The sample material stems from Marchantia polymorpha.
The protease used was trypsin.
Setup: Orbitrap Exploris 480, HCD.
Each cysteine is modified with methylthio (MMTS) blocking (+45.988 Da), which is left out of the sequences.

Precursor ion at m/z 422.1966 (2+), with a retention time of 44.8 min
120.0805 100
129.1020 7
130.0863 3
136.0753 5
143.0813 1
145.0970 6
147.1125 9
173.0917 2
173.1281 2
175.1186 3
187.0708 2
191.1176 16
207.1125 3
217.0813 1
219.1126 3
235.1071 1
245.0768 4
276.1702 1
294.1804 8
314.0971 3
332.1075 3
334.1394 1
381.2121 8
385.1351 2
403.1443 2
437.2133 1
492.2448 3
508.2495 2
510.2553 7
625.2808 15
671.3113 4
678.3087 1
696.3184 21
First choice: FADESFK
Reliability: confident, 99%
Elemental formula: C39H54N8O13; Calculated monoisotopic mass: 842.3810 Da; Matched intensity: 88%; Bond coverage: 6 of 6; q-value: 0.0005
Fragment assignments: 147.1125: y1; 294.1804: y2; 381.2121: y3; 510.2553: y4; 625.2808: y5; 696.3184: y6; 219.1126: b2; 334.1394: b3; 129.1020: y1-H2O; 130.0863: y1-NH3; 276.1702: y2-H2O; 492.2448: y4-H2O; 678.3087: y6-H2O; 191.1176: a2; 187.0708: int AD; 207.1125: int SF-CO; 217.0813: int ES; 235.1071: int SF; 245.0768: int DE; 314.0971: int DES-H2O; 332.1075: int DES; 403.1443: int ADES; 120.0805: Imm-F